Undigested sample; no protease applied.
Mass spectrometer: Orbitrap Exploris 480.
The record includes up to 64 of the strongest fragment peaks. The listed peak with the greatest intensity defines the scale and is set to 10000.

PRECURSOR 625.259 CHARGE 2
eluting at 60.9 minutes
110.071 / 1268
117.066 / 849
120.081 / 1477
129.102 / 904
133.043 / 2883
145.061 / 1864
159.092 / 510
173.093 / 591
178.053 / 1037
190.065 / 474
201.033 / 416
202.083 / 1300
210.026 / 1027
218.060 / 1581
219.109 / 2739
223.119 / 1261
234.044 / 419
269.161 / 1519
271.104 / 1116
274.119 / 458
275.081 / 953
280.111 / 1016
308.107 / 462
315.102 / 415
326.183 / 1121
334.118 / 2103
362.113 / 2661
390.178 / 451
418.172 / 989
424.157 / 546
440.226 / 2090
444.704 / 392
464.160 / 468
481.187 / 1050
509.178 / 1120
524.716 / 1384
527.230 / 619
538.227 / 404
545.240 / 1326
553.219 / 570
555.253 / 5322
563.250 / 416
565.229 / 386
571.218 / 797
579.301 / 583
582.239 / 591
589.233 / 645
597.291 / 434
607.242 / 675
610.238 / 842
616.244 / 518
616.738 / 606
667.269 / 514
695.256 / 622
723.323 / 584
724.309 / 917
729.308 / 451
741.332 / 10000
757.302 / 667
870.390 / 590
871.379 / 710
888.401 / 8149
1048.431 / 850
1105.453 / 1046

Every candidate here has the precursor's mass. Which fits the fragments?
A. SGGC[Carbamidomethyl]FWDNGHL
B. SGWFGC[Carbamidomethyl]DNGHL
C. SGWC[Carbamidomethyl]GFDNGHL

Option A, SGGC[Carbamidomethyl]FWDNGHL. b and y ions matched: 15 for A, 8 for B and 8 for C.

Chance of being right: 0.99
What each peak is: 741.332: y6 | 888.401: y7 | 555.253: y5 | 133.043: imm(C(cam)) | 362.113: b4 | 334.118: a4 | 440.226: y4 | 145.061: b2 | 218.060: GC[Carbamidomethyl] internal | 269.161: y2 | 120.081: imm(F) | 524.716: y8++ | 202.083: b3 | 110.071: imm(H) | 326.183: y3 | 509.178: b5 | 481.187: a5 | 1105.453: y9 | 280.111: C[Carbamidomethyl]F-CO internal | 275.081: GGC[Carbamidomethyl] internal | 724.309: y6-NH3 | 1048.431: y8 | 117.066: a2 | 871.379: y7-NH3 | 695.256: b6 | 616.738: prec-NH3++ | 870.390: y7-H2O | 723.323: y6-H2O | 424.157: DNGH internal | 667.269: a6 | 159.092: imm(W) | 190.065: GC[Carbamidomethyl]-CO internal | 308.107: C[Carbamidomethyl]F internal | 538.227: y5-NH3 | 444.704: y7++